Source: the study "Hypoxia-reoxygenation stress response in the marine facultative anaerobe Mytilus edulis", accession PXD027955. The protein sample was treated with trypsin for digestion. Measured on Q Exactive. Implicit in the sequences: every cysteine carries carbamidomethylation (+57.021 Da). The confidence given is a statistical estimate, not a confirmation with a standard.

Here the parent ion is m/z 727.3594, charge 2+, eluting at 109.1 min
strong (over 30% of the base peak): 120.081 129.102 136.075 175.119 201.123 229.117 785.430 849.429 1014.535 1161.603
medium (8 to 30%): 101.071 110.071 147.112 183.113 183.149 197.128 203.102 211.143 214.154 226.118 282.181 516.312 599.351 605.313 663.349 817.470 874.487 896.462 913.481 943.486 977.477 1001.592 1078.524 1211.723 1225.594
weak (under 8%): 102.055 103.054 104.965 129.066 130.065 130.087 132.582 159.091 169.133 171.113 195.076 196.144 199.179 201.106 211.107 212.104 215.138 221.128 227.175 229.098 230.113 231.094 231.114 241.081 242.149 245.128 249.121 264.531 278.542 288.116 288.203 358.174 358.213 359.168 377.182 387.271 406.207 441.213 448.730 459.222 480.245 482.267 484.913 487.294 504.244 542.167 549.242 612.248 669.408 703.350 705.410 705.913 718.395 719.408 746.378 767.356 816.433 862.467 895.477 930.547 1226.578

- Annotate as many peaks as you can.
  175.119: y1 +R | 288.203: y2 +I | 387.271: y3 +V | 516.312: y4 +E | 663.349: y5 +M[+15.9949] | 849.429: y6 +W | 977.477: y7 +Q | 1078.524: y8 +T | 1225.594: y9 +F | 229.117: b2 +EV | 599.351: y5-64 | 785.430: y6-64 | 913.481: y7-64 | 480.245: y7-18^2+ | 1014.535: y8-64 | 1161.603: y9-64 | 211.107: b2-18 | 358.174: b3-18 | 459.222: b4-18 | 102.055: a1 | 201.123: a2 | 359.168: int(FTQ-18) | 377.182: int(FTQ) | 101.071: immonium Q | 120.081: immonium F | 159.091: immonium W

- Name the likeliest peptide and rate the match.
  EVFTQWM[+15.9949]EVIR
Estimated confidence: 0.99

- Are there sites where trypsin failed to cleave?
  No missed sites.

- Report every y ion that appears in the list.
  y1, y2, y3, y4, y5, y6, y7, y8 and y9.

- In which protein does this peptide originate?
  IPO7 (MEDL_3039, A0A8S3PUA7), residues 224 to 234; the same sequence is also encoded elsewhere (other genes: 1).